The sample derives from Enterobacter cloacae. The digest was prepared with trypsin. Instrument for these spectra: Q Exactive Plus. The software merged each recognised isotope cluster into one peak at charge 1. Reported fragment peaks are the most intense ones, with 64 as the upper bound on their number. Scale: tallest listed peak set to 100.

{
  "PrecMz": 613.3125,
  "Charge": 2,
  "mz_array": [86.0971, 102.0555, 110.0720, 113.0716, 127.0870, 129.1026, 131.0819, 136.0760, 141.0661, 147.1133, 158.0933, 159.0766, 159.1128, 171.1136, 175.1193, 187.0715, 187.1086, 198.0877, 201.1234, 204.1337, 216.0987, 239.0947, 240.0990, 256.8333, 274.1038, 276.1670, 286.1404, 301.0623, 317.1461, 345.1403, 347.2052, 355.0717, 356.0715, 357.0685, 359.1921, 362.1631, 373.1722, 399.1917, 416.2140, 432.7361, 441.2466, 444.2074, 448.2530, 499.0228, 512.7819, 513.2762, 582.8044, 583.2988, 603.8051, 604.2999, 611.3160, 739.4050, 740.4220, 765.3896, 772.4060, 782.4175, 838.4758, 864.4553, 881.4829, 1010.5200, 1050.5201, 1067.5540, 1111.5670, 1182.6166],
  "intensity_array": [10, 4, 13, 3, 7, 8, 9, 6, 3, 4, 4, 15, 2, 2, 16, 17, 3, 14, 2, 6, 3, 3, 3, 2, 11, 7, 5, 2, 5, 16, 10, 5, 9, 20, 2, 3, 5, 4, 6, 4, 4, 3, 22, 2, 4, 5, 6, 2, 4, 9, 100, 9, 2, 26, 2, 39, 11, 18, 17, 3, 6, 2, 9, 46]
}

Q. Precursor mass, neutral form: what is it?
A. The neutral mass is 1224.610 Da, from (m/z − 1.00728) × 2.

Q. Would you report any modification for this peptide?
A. Yes: carbamylation on K6.

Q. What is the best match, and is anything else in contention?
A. ASGEVK[Carbamyl]YTATR
Certainty: 0.90

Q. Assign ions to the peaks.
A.
611.3160  y5+
782.4175  y6+
765.3896  y6-NH3+
448.2530  y4+
864.4553  y7-NH3+
881.4829  y7+
187.0715  GE internal
175.1193  y1+
345.1403  b4+
159.0766  b2+
198.0877  b3-H2O+
274.1038  SGE internal
347.2052  y3+
131.0819  a2+
276.1670  y2+
1050.5201  y9-NH3+
136.0760  immonium Y
416.2140  a5+
286.1404  GEV internal
317.1461  a4+
373.1722  SGEV internal
441.2466  y7++
102.0555  immonium E
158.0933  y1-NH3+
432.7361  y7-NH3++
444.2074  b5+
141.0661  b2-H2O+
1010.5200  y8+
216.0987  b3+
1067.5540  y9+